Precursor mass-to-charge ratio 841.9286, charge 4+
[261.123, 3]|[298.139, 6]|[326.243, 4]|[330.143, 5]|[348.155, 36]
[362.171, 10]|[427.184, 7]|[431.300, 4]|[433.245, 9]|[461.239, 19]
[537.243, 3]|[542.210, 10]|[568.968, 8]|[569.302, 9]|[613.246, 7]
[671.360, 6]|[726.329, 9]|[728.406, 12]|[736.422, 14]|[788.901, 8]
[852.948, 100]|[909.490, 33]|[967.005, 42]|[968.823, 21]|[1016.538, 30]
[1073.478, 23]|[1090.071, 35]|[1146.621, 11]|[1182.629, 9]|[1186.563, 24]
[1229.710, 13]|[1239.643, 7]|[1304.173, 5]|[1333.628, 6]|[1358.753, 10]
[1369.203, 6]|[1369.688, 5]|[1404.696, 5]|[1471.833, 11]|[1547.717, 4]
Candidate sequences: {"SPYLPAEEDALFVDLPGGPRGQQAQPQRAEK": 0.90}
Molecular formula: C148H230N42O48; Monoisotopic mass: 3363.6848 Da; Explained intensity: 82%; From protein: Pleckstrin homology domain-containing family A member 7 (Plekha7, Q3UIL6); Order not shown by the fragments: S1-Y3, P5-E7, D9-A10, P16-Q25, P26-K31
Ion assignments: {"int. PY": 261.123, "int. PAE": 298.139, "b_3-H2O": 330.143, "b_3": 348.155, "int. FVD": 362.171, "int. PAEE": 427.184, "a_4": 433.245, "b_4": 461.239, "int. PAEED": 542.210, "y_16+++": 568.968, "y_16+++ 13C": 569.302, "int. PAEEDA": 613.246, "y_6": 728.406, "y_16++": 852.948, "y_17++": 909.490, "y_18++": 967.005, "y_27+++": 968.823, "y_19++": 1016.538, "b_10": 1073.478, "y_20++": 1090.071, "y_21++": 1146.621, "b_11": 1186.563, "y_23++": 1239.643, "y_24++": 1304.173, "b_12": 1333.628, "b_14": 1547.717}
Probable second peptide in the scan: VILESEVIAEAVGVKK/2 at m/z 842.50, with b_3 326.243, y_4 431.300, b_6 671.360, y_12 1229.710, y_13 1358.753, y_14 1471.833

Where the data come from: The sample material stems from Mus musculus. Experimental condition: material: nuclear extract; extract: GFP-trap immunoprecipitate. Protein cleavage by trypsin. Data were collected with HCD fragmentation on Q Exactive HF-X.